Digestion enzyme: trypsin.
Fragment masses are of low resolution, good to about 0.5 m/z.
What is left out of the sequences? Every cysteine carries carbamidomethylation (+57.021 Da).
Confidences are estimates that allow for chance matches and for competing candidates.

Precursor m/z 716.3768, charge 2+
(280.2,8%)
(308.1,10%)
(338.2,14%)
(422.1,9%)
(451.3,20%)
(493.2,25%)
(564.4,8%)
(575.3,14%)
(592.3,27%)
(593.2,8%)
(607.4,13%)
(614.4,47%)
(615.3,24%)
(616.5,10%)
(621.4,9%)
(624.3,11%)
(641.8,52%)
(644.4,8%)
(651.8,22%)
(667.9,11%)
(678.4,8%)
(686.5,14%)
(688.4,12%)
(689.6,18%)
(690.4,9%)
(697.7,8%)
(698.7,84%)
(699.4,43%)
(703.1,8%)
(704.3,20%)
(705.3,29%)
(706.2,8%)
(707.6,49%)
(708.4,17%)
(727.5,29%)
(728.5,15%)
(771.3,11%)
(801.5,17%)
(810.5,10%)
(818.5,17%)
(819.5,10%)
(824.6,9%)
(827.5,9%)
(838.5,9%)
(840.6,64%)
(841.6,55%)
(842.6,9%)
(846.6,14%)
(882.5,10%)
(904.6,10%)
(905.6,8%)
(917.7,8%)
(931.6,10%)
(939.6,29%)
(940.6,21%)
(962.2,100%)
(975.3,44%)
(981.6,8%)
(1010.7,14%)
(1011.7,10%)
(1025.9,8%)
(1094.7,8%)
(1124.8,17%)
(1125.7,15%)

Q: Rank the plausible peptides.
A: CFNAVLLYIYR
Confidence in the match: 99%
Other possibilities: -

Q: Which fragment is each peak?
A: 280.2: a2; 308.1: b2; 338.2: y2; 422.1: b3; 451.3: y3; 493.2: b4; 564.4: a5; 575.3: b5-NH3; 592.3: b5; 593.2: b5 13C; 614.4: y4; 615.3: y4 13C; 688.4: b6-NH3; 705.3: b6; 706.2: b6 13C; 707.6: precursor-H2O 2+; 727.5: y5; 728.5: y5 13C; 801.5: b7-NH3; 818.5: b7; 819.5: b7 13C; 840.6: y6; 939.6: y7; 940.6: y7 13C; 981.6: b8; 1010.7: y8; 1011.7: y8 13C; 1094.7: b9; 1124.8: y9; 1125.7: y9 13C

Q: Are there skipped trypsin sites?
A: No missed cleavages.